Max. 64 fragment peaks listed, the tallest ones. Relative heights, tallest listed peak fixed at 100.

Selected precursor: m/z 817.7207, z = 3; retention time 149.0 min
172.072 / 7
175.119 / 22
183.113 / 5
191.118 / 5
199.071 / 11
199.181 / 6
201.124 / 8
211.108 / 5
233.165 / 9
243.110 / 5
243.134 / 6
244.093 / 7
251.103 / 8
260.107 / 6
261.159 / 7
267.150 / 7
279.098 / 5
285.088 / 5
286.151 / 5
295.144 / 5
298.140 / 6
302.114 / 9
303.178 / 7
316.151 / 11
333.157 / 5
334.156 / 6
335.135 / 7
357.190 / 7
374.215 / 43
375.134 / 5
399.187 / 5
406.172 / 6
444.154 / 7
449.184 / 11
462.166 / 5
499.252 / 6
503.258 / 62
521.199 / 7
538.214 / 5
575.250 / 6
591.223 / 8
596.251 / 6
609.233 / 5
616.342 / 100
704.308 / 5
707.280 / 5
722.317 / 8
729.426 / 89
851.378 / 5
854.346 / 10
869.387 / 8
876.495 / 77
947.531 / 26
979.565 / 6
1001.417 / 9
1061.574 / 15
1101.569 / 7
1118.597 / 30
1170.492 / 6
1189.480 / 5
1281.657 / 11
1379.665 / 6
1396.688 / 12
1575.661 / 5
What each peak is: y1 (175.119); y2 (303.178); y3 (374.215); y4 (503.258); y5 (616.342); y6 (729.426); y7 (876.495); y8 (947.531); y9 (1061.574); y10 (1118.597); y11 (1281.657); y12 (1396.688); b2 (201.124); b3 (316.151); b6 (575.250); b7 (722.317); b8 (869.387); b10 (1170.492); b14 (1575.661); y2-NH3 (286.151); y3-NH3 (357.190); y10-NH3 (1101.569); y12-NH3 (1379.665); b2-H2O (183.113); b3-H2O (298.140); b7-H2O (704.308); b8-H2O (851.378); int. GN (172.072); int. FL-CO (233.165); int. GNA (243.110); int. LE (243.134); int. DAG (244.093); int. DY-CO (251.103); int. AGM (260.107); int. FL (261.159); int. FF-CO (267.150); int. DY (279.098); int. FF (295.144); int. WD (302.114); int. NAF (333.157); int. FW (334.156); int. YGN (335.135); int. DAGM (375.134); int. YGNA (406.172); int. FWD (449.184); int. FFWD (596.251)
Peptide call: LSDAGMFFWDYGNAFLLEAQR
Chance of being right: 99%
Mods: none; Elemental formula: C114H159N27O32S; Calculated mass: 2450.1365 Da; Mass error: +1.5 ppm; Explained intensity: 86%; Backbone bonds with an ion: 17 of 20; Precursor neutral mass: 2450.140 Da

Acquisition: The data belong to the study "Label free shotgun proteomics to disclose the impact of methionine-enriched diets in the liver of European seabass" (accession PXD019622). The material is from Dicentrarchus labrax. Recorded for this sample: material: liver; time: 85 days of feeding. Enzyme used for proteolysis: trypsin. These spectra were measured on Q Exactive.